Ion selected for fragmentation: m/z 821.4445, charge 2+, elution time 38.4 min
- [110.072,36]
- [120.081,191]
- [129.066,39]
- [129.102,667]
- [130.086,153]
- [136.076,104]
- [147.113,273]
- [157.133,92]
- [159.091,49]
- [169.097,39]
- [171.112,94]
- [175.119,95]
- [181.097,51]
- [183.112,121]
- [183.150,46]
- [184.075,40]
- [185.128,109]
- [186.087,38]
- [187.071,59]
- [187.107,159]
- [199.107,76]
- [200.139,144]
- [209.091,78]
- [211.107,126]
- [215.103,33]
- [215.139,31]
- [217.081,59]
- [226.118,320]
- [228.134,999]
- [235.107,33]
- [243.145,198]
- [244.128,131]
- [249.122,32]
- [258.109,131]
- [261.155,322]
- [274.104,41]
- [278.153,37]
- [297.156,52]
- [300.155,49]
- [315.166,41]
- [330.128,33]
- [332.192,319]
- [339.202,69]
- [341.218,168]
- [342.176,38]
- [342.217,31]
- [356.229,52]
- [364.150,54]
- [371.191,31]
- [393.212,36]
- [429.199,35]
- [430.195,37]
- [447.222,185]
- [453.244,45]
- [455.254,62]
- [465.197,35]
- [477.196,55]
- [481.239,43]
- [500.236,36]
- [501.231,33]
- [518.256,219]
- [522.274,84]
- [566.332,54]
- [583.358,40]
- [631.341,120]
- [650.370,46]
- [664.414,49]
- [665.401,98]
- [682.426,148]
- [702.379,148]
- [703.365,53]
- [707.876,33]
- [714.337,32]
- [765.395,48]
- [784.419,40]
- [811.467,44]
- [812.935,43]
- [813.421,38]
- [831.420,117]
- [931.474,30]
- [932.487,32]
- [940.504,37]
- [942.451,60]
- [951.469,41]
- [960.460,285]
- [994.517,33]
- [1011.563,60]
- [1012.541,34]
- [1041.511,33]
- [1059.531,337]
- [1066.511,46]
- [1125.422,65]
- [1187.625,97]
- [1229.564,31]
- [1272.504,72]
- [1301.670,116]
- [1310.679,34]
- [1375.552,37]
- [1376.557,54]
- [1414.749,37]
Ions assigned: 228.134 (b2), 129.102 (y1-H2O), 1059.531 (y10), 261.155 (y2), 332.192 (y3), 960.460 (y9), 147.113 (y1), 518.256 (y5), 243.145 (y2-H2O), 447.222 (y4), 341.218 (b3), 130.086 (y1-NH3), 682.426 (b6), 702.379 (y7), 200.139 (a2), 244.128 (y2-NH3), 258.109 (internal ADA), 211.107 (b2-NH3), 631.341 (y6), 831.420 (y8), 1301.670 (y12), 185.128 (internal AL), 665.401 (b6-NH3), 1187.625 (y11), 157.133 (internal AL-CO), 942.451 (y9-H2O), 187.071 (internal AD), 566.332 (b5-NH3), 356.229 (internal LNK), 664.414 (b6-H2O), 300.155 (internal LAD), 811.467 (b7), 812.935 (p-NH3 2+), 315.166 (y3-NH3), 583.358 (b5), 186.087 (internal AN), 342.176 (internal NLN), 1414.749 (y13), 940.504 (b8), 430.195 (y4-NH3), 429.199 (internal VEEA), 330.128 (internal EEA), 707.876 (y13 2+), 501.231 (y5-NH3), 994.517 (b9-NH3), 1041.511 (y10-H2O), 371.191 (internal ALAD)
Candidate: LNLNKVEEALADANK, 99%
Modified residues: none | Elemental formula: C70H120N20O25 | Calculated monoisotopic mass: 1640.8733 Da | Cleavages seen: 13 of 14 | Source protein: Peptidylprolyl isomerase (PCOR1329_LOCUS24327, A0ABN9RYS9) | Measured neutral mass: 1640.874 Da | Residues the ladder does not order: L1-N2

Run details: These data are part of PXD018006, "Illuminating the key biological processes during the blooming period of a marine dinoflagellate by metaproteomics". Organism of origin: Prorocentrum donghaiense. Sample details: material: cells (field phytoplankton); setting: coastal sea, dinoflagellate bloom area; extract: tryptic peptides, high-pH reversed-phase fraction. The proteins were cleaved with trypsin. The peptide ions were fragmented by HCD; the mass spectrometer was Q Exactive HF.